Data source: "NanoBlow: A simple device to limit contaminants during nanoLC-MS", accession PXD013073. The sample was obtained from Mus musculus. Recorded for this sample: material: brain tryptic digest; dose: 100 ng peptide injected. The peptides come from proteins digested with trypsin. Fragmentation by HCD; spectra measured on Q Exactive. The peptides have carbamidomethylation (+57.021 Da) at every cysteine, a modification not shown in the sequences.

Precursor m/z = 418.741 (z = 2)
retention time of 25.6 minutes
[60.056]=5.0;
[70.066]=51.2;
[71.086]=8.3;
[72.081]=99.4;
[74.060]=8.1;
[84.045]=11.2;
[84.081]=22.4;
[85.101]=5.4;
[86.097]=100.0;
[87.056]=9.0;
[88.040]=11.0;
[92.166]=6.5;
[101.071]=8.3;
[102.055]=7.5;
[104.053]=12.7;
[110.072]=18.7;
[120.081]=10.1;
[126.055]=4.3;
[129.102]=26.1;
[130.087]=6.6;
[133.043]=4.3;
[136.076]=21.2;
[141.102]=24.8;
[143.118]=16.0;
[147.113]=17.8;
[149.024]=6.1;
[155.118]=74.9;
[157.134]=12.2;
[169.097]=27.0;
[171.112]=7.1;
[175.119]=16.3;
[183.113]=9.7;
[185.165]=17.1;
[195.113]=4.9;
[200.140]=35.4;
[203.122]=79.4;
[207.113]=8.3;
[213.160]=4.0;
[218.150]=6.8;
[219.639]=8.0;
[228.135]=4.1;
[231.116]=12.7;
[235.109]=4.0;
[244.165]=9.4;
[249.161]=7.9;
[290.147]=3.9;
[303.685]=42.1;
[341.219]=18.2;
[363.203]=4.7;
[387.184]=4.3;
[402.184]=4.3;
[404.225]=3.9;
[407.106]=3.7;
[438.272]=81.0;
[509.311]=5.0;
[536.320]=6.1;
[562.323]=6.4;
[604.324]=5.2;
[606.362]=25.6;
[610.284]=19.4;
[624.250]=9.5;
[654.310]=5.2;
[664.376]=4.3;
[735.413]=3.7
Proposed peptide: VMPAPPPK
Match confidence: 99%
Mods: none
Theoretical neutral mass: 835.4626 Da
Organism: Mus musculus
Fragment matches:
- P immonium, 70.066
- V immonium, 72.081
- K-NH3 immonium, 84.081
- M immonium, 104.053
- y_1-H2O, 129.102
- y_1-NH3, 130.087
- PA-CO internal, 141.102
- y_1, 147.113
- PA internal, 169.097
- PP internal, 195.113
- a_2, 203.122
- y_4++, 219.639
- b_2, 231.116
- y_2, 244.165
- y_6++, 303.685
- y_3, 341.219
- PAPP internal, 363.203
- y_4, 438.272
- y_5, 509.311
- y_6, 606.362